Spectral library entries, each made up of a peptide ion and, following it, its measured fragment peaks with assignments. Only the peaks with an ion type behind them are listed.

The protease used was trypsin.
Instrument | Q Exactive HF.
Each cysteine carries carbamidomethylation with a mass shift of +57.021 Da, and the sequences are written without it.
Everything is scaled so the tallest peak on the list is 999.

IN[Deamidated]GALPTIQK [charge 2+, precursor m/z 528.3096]
(74.0608, 24) (immonium T)
(84.0451, 24) (immonium Q-NH3)
(84.0814, 57) (immonium K-NH3)
(86.0970, 999) (immonium L/I)
(101.0712, 33) (immonium Q)
(129.1022, 107) (y1-H2O)
(130.0862, 36) (y1-NH3)
(147.1126, 67) (y1)
(157.1339, 31) (int(AL-CO))
(173.0554, 25) (int(N[Deamidated]G))
(181.0973, 18) (int(PT-H2O))
(185.1283, 22) (int(AL))
(199.1080, 27) (int(PT))
(201.1236, 13) (a2)
(229.1183, 31) (b2)
(242.1485, 23) (int(IQ))
(244.0923, 91) (int(N[Deamidated]GA))
(257.1603, 22) (y2-H2O)
(258.1443, 50) (a3)
(275.1709, 39) (y2)
(286.1394, 17) (b3)
(294.1812, 33) (int(LPT-H2O))
(312.1935, 18) (int(LPT))
(329.1817, 32) (a4)
(339.1676, 15) (b4-H2O)
(357.1766, 41) (b4)
(388.2551, 31) (y3)
(440.2501, 38) (int(PTIQ))
(568.3477, 18) (y5-H2O)
(586.3552, 190) (y5)
(650.3513, 17) (b7-H2O)
(668.3566, 13) (b7)
(699.4413, 25) (y6)
(827.4916, 19) (y8)
(942.5249, 52) (y9)
Match confidence: high, 99%